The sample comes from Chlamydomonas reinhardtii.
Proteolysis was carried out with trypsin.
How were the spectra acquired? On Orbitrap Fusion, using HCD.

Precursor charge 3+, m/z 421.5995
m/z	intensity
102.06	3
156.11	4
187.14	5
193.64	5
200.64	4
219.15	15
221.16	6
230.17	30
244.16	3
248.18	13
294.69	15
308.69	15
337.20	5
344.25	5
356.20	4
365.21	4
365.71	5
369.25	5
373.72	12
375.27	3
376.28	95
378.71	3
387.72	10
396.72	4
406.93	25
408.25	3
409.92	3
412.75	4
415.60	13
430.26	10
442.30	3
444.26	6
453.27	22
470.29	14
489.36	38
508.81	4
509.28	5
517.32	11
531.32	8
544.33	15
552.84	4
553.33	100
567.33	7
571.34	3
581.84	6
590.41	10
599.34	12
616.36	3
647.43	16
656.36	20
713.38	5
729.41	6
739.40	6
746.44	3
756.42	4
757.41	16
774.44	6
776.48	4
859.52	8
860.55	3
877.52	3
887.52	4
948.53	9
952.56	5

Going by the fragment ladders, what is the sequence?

At charge 3+, a precursor m/z of 421.5995 gives a neutral mass of 1261.777 Da.

Here is the y series, read from the C-terminus and starting from water plus a proton (19.018):
y1 376.28: +357.26 = K(+229.16)
y2 489.36: +113.08 = L/I
y3 590.41: +101.05 = T
y4 647.43: +57.02 = G
y5 776.48: +129.05 = E
y6 877.52: +101.04 = T
Going from the last y ion to the whole peptide (MH+): 385.26 = R with the terminal +229.16

Series: b; read from: N-terminus; start: a proton (1.007):
b? 616.36: +615.35 = a gap (residues unknown)
b? 774.44: +158.08 = possibly A + S, or G + T
b? 887.52: +113.08 = L/I
From the last b ion up to MH+ less water: 357.25 = K(+229.16)

Matched to (+229.16)-RTEGTIK(+229.16), 1261.776 Da calc. The steps do not tell L from I, so the letters chosen there are not shown by the ladders.

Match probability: 99%
Fragment annotation:
376.28  y_1
489.36  y_2
230.17  tag ion
656.36  b_4-NH3
647.43  y_4
757.41  b_5-NH3
308.69  b_3++
470.29  b_2-NH3
415.60  p-H2O+++
599.34  b_3-NH3
430.26  y_6-H2O++
387.72  b_5++
590.41  y_3
859.52  a_6
444.26  b_6++
774.44  b_5
337.20  b_4++
193.64  b_1++
756.42  b_5-H2O
887.52  b_6
776.48  y_5
746.44  a_5
378.71  b_5-H2O++
102.06  immonium E
877.52  y_6
616.36  b_3
244.16  b_2++